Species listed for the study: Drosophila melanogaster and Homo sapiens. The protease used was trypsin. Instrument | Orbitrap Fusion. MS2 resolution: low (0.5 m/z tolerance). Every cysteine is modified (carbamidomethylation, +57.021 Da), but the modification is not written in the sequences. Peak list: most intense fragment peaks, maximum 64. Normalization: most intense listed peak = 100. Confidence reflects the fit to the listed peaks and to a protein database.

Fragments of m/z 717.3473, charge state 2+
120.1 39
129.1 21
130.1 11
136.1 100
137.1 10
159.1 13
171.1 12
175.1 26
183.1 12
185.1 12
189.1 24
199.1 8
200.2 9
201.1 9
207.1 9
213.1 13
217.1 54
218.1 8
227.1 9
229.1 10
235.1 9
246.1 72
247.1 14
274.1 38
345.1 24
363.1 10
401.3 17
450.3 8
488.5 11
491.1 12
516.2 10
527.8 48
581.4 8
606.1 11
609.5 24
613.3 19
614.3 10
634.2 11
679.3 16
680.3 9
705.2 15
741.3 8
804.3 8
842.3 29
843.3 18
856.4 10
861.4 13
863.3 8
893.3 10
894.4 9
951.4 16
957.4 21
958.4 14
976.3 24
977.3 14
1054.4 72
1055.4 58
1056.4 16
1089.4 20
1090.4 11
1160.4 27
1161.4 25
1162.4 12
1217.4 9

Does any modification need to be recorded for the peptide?
No, none.

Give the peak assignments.
y(1) +R = 175.1 | y(5) = 634.2 | y(7) +NL = 861.4 | y(8) +D = 976.3 | y(9) +L = 1089.4 | b(3) +CIA = 345.1 | a(2) = 246.1 | y(2) or b(2) = 274.1 | y(10) or b(10) = 1160.4 | y(8) isotope = 977.3 | y(9) isotope = 1090.4

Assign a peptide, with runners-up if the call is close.
CIALDNLNDMVR 99%

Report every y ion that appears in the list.
y1, y5, y7, y8 and y9.

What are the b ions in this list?
b3.